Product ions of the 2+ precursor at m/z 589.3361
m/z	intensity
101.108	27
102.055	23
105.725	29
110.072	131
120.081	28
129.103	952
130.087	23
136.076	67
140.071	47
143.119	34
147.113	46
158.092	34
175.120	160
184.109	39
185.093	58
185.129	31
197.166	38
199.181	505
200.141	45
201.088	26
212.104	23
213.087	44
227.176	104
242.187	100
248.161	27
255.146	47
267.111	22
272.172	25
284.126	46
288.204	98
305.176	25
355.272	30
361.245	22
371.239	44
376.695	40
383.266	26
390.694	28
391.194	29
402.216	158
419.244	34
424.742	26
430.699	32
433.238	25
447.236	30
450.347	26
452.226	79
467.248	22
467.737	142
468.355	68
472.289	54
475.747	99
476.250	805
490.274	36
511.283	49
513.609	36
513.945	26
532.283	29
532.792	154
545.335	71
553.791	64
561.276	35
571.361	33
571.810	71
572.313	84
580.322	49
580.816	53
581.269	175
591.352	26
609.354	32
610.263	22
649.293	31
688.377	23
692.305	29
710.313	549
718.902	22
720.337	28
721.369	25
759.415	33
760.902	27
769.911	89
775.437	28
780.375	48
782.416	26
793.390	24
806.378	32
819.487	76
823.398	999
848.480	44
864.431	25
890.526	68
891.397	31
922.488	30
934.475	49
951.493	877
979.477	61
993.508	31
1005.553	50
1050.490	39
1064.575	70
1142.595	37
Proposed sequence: IIKLEENYR
Match confidence: high, 99%
Elemental formula: C53H88N14O16
Mass error: +6.3 ppm
Taxon: Nitratidesulfovibrio vulgaris
Order not shown by the fragments: N7-Y8
Ions assigned:
y1+: 175.120
y3+: 452.226
y4+: 581.269
y5+: 710.313
y6+: 823.398
y7+: 951.493
y7++: 476.250
y8+: 1064.575
y8++: 532.792
b2+: 227.176
b3+: 355.272
b4+: 468.355
y1-NH3+: 158.092
y5-H2O+: 692.305
y6-NH3+: 806.378
y7-H2O++: 467.248
y7-NH3++: 467.737
b4-H2O+: 450.347
a2+: 199.181
parent-NH3++: 580.816
internal IK: 242.187
imm(K): 101.108
imm(E): 102.055
imm(Y): 136.076
Further peaks fit a co-eluting peptide: QTPDALHDAPLHTPVR (3+, m/z 589.98): y3+ 371.239, y4+ 472.289, y7+ 819.487, y8+ 890.526, y9+ 1005.553

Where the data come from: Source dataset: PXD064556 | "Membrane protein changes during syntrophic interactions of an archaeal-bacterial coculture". Species in the dataset: Nitratidesulfovibrio vulgaris str. Hildenborough and Methanococcus maripaludis S2. Recorded for this sample: material: whole cells; medium: CCMA medium, anaerobic, 37 °C; time: stationary phase. Protease: trypsin. Acquisition details: instrument Orbitrap Exploris 480, fragmentation HCD.